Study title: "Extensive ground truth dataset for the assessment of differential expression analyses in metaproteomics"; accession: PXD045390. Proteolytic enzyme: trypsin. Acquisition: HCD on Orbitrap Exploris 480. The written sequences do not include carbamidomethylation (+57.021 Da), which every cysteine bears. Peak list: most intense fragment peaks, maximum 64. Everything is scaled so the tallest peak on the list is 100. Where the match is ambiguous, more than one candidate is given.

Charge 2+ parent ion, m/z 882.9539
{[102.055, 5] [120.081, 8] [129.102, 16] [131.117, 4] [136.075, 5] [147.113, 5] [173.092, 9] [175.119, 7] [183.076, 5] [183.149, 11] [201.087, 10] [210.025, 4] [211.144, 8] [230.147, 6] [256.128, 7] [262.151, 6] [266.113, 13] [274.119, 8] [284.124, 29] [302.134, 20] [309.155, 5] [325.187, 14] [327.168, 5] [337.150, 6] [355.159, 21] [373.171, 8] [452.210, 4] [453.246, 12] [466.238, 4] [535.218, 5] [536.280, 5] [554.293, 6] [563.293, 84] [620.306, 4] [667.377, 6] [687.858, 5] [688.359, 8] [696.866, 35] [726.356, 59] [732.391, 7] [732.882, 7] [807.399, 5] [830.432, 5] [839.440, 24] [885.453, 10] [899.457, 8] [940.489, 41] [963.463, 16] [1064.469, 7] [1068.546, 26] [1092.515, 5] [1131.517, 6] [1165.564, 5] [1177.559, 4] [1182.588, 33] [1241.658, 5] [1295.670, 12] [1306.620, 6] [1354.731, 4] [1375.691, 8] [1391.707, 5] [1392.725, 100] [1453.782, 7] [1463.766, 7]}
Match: EATAPLNQTIYPGFSR [0.99]
Chemical formula: C79H121N21O25 | Precursor mass error: +5.1 ppm | Intensity explained: 78% | Bond coverage: 13 of 15
Peak annotations: 1392.725 (y_12), 563.293 (y_5), 726.356 (y_6), 940.489 (y_8), 696.866 (y_12(2+)), 1182.588 (y_10), 284.124 (b_3-H2O), 1068.546 (y_9), 839.440 (y_7), 355.159 (b_4-H2O), 302.134 (b_3), 325.187 (PLN internal), 1295.670 (y_11), 453.246 (PLNQ internal), 183.149 (PL-CO internal), 201.087 (b_2), 173.092 (a_2), 211.144 (PL internal), 373.171 (b_4), 120.081 (immonium F), 688.359 (y_12-NH3(2+)), 1375.691 (y_12-NH3), 175.119 (y_1), 732.391 (y_13(2+)), 1463.766 (y_13), 667.377 (PLNQTI internal), 554.293 (PLNQT internal), 262.151 (y_2), 1165.564 (y_10-NH3), 687.858 (y_12-H2O(2+)), 807.399 (b_8-H2O), 136.075 (immonium Y), 183.076 (b_2-H2O), 102.055 (a_1), 466.238 (y_4), 452.210 (b_5-H2O)